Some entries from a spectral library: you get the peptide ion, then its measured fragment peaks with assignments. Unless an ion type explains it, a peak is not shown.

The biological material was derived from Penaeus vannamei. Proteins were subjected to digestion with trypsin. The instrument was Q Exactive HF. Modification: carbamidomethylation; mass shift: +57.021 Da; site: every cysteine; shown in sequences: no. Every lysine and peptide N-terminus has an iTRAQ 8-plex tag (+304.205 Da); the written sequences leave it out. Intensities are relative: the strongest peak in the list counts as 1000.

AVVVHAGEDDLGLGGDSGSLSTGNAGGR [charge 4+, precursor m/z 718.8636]
102.055 = 160 = immonium E
110.072 = 1000 = immonium H
175.120 = 315 = y1
376.245 = 309 = b1
531.265 = 295 = y6
574.383 = 155 = b3
591.822 = 191 = b9^2
632.311 = 304 = y7
649.338 = 660 = b10^2
673.461 = 171 = b4
701.344 = 178 = y8-18
705.872 = 190 = b11^2
734.391 = 945 = b12^2
790.939 = 149 = b13^2
819.457 = 227 = b14^2
832.429 = 171 = y9
905.473 = 157 = b16^2
976.490 = 180 = y11
How sure: 99%

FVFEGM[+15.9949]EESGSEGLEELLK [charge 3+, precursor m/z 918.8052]
102.055 = 85 = immonium E
171.113 = 65 = int(GL)
187.071 = 51 = int(EG)
199.071 = 63 = int(ES-18)
217.081 = 49 = int(ES)
241.083 = 50 = int(EE-18)
243.133 = 81 = int(LE)
256.093 = 66 = int(ESG-18)
259.092 = 157 = int(EE)
274.103 = 82 = int(ESG)
300.154 = 47 = int(EGL)
372.176 = 64 = int(LEE)
424.283 = 49 = a1
429.198 = 41 = int(EGLE)
451.315 = 1000 = y1
523.355 = 51 = a2
551.347 = 450 = b2
564.399 = 623 = y2
677.484 = 246 = y3
698.415 = 196 = b3
806.527 = 204 = y4
827.461 = 274 = b4
884.481 = 145 = b5
935.570 = 198 = y5
1031.514 = 125 = b6
1096.566 = 43 = b7-64
1105.681 = 113 = y7
1160.557 = 112 = b7
1289.599 = 131 = b8
1376.634 = 61 = b9
How sure: 99%

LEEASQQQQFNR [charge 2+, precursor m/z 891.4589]
101.071 = 104 = immonium Q
112.087 = 114 = immonium R-17
158.092 = 111 = y1-17
175.118 = 489 = y1
257.124 = 112 = int(QQ)
272.135 = 189 = y2-17
289.161 = 133 = y2
390.298 = 198 = a1
418.294 = 1000 = b1
419.198 = 75 = y3-17
436.227 = 128 = y3
519.342 = 82 = a2
547.337 = 383 = b2
564.288 = 141 = y4
676.377 = 324 = b3
692.344 = 140 = y5
747.416 = 178 = b4
803.380 = 79 = y6-17
820.403 = 189 = y6
882.939 = 231 = p-17^2
948.456 = 160 = y7
962.508 = 161 = b6
1035.503 = 232 = y8
1090.555 = 93 = b7
1106.533 = 508 = y9
1235.572 = 378 = y10
1346.615 = 105 = y11-18
1347.610 = 114 = y11-18 isotope
1364.615 = 698 = y11
How sure: 99%

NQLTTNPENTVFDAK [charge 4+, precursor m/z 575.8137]
101.071 = 139 = immonium Q
102.055 = 76 = immonium E
341.145 = 205 = int(NPE)
419.249 = 257 = b1
451.315 = 1000 = y1
522.353 = 448 = y2
547.310 = 477 = b2
637.381 = 316 = y3
660.404 = 192 = b3
761.450 = 77 = b4
784.448 = 354 = y4
845.479 = 73 = b5-17
976.535 = 175 = b6
How sure: 99%

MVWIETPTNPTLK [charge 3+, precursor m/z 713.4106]
102.055 = 201 = immonium E
159.091 = 579 = immonium W
295.138 = 199 = int(PTN-18)
305.209 = 433 = intact tag
313.149 = 216 = int(PTN)
381.752 = 258 = y4^2
436.249 = 464 = b1
451.314 = 1000 = y1
535.318 = 694 = b2
564.399 = 406 = y2
665.444 = 206 = y3
721.403 = 575 = b3
762.502 = 500 = y4
834.487 = 443 = b4
963.531 = 293 = b5
1064.563 = 191 = b6
How sure: 99%